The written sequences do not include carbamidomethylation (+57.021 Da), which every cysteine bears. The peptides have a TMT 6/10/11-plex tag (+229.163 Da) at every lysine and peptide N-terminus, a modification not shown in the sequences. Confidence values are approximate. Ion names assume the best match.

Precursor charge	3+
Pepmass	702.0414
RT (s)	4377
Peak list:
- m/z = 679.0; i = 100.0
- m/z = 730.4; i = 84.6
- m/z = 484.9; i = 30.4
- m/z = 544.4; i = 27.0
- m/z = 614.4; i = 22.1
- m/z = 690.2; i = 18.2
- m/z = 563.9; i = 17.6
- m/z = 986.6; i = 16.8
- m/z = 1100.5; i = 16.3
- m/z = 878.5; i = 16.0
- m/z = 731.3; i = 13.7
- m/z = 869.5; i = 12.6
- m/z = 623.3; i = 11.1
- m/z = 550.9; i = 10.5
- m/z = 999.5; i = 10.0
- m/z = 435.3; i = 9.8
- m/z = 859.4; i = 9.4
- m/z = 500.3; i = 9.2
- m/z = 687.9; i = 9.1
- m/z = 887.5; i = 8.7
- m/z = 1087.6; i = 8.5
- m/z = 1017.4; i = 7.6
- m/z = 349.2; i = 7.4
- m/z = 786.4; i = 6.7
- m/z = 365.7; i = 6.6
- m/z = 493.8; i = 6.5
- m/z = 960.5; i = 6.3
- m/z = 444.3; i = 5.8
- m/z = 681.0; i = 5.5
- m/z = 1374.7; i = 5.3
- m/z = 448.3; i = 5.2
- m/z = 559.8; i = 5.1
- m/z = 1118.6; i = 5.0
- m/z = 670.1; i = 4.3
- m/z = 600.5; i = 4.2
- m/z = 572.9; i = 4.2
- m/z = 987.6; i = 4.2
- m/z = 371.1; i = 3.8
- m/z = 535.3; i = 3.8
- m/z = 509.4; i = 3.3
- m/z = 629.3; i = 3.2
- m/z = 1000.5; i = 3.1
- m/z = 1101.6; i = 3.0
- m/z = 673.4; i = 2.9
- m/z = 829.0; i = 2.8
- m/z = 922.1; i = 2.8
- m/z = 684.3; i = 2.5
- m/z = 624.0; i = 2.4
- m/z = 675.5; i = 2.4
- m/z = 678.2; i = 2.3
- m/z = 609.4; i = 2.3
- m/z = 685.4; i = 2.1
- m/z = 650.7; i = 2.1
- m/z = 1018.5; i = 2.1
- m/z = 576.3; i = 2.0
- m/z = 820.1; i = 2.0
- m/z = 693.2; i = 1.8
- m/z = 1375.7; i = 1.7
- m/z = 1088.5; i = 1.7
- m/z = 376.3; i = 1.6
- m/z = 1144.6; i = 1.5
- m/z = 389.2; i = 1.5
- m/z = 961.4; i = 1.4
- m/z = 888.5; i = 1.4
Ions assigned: 679.0 -> b11-H2O++, 730.4 -> y7, 544.4 -> b8++, 614.4 -> b10-H2O++, 563.9 -> b9-H2O++, 986.6 -> b7, 1100.5 -> y11-H2O, 878.5 -> b15++, 731.3 -> y7 M+1, 869.5 -> b6-H2O or b15-H2O++, 623.3 -> b10++, 550.9 -> y11-H2O++, 999.5 -> y10-H2O, 859.4 -> y8, 500.3 -> y10-H2O++, 687.9 -> b11++, 887.5 -> b6, 1087.6 -> b8, 1017.4 -> y10, 349.2 -> y3, 786.4 -> b5, 365.7 -> y7++, 960.5 -> y9, 1374.7 -> b11, 448.3 -> y4, 559.8 -> y11++, 1118.6 -> y11, 572.9 -> b9++, 987.6 -> b7 M+1, 509.4 -> y10++, 1101.6 -> y11-H2O M+1, 673.4 -> b4, 922.1 -> b16++, 609.4 -> y12++, 1018.5 -> y10 M+1, 576.3 -> y5, 1375.7 -> b11 M+1, 1088.5 -> b8 M+1, 1144.6 -> b9, 961.4 -> y9 M+1, 888.5 -> b6 M+1
Potential peptides:
* SIQDLTVTGTEPGQVSSR	99%
Formula: C85[13C]4H151N24[15N]O33 | Monoisotopic mass: 2103.1011 Da | Explained intensity: 80% | Bonds covered: 12 of 17 | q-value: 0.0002 | Protein match: Mitogen-activated protein kinase kinase kinase 7 (MAP3K7, O43318) | Protein positions: 439-456 | Organism: Homo sapiens

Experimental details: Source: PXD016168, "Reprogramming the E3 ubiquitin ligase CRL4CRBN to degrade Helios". The sample material stems from Homo sapiens. Conditions of this sample: run type: fraction series; strain: Jurkat; material: cells; health: T-cell acute lymphoblastic leukemia cell line; time: 4 hours; tmt channels: vehicle (DMSO) x3, ALV1 1 µM, ALV2 1 µM; fraction: 4. Protein cleavage by trypsin. These are CID spectra acquired on Orbitrap Fusion Lumos. The fragment scans are low resolution (about ±0.5 m/z).